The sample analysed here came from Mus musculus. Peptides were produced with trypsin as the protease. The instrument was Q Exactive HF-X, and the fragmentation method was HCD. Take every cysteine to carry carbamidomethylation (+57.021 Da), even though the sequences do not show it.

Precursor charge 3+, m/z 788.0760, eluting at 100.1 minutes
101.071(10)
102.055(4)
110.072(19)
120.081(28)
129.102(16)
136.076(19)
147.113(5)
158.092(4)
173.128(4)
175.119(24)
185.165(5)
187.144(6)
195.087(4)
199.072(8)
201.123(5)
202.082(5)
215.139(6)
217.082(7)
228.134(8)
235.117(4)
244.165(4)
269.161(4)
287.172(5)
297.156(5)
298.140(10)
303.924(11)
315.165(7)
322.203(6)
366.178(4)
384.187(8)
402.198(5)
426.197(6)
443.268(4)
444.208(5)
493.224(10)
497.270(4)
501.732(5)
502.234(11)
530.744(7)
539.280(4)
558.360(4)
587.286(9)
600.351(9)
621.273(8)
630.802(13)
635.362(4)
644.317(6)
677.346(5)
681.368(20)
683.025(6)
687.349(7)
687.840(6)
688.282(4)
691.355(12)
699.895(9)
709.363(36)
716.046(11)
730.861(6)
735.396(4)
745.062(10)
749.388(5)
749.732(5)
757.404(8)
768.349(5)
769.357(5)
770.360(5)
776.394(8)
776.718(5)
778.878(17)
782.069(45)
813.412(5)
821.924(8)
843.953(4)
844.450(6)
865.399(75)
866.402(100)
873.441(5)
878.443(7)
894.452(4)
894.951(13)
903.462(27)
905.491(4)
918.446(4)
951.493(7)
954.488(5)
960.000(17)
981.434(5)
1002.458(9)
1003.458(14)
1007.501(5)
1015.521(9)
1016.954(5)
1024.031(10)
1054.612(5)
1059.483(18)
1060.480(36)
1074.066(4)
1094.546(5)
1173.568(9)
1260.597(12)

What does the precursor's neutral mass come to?
The neutral mass is 2361.206 Da, from (m/z − 1.00728) × 3.

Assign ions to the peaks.
imm Q at 101.071; a1 at 102.055; imm Y at 136.076; y1-NH3 at 158.092; y1 at 175.119; b2-H2O at 199.072; b2 at 217.082; SVQ-H2O internal at 297.156; b3-H2O at 298.140; SVQ internal at 315.165; y5++ at 322.203; b4-H2O at 426.197; y7++ at 443.268; b4 at 444.208; b5-H2O at 539.280; y10++ at 635.362; y16+++ at 683.025; y11++ at 699.895; y17+++ at 716.046; y18+++ at 745.062; y12++ at 757.404; parent-H2O+++ at 782.069; y13-NH3++ at 813.412; y13++ at 821.924; y14-H2O++ at 894.452; y14-NH3++ at 894.951; y14++ at 903.462; y15-NH3++ at 951.493; y15++ at 960.000; b17-H2O++ at 1007.501; y16-NH3++ at 1015.521; y16++ at 1024.031; b18++ at 1094.546

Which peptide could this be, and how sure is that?
#1 ESVQLYEDEVRELEQALRR: 99%